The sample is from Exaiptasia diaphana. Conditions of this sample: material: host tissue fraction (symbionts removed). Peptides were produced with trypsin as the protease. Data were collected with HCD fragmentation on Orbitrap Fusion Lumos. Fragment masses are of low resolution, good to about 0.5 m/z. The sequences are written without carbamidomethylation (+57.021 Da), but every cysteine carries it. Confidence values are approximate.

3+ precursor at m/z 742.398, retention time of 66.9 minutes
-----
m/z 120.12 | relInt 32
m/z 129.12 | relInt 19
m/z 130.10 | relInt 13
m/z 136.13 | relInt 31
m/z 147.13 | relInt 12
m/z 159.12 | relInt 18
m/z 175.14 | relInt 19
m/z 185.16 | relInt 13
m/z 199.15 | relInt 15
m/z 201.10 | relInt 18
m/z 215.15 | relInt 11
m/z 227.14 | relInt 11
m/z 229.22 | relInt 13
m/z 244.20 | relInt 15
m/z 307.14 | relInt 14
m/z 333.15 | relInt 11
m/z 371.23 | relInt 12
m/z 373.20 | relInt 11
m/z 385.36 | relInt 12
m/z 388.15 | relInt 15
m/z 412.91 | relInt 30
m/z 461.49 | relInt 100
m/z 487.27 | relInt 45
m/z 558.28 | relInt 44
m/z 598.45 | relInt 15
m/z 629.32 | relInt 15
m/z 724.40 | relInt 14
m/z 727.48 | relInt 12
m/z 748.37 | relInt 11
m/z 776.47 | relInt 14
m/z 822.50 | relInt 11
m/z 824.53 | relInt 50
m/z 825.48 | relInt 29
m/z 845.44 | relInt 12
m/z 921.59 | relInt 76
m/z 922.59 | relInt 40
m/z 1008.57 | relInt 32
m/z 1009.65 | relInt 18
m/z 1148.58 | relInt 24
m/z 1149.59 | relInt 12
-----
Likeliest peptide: YGVVLDEISQLSPPEVQPVR [good]
Calculated monoisotopic mass: 2224.1739 Da; Share of listed intensity explained: 54%; Bond coverage: 8 of 19; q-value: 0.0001; Observed mass: 2224.172 Da
Marked peaks: 136.13 [imm Y]; 175.14 [y1]; 371.23 [y3]; 412.91 [y7^2+]; 461.49 [y8^2+]; 598.45 [y5]; 629.32 [b6-18]; 727.48 [y6]; 776.47 [b7]; 824.53 [y7]; 825.48 [y7 isotope]; 921.59 [y8]; 922.59 [y8 isotope]; 1008.57 [y9]; 1009.65 [y9 isotope]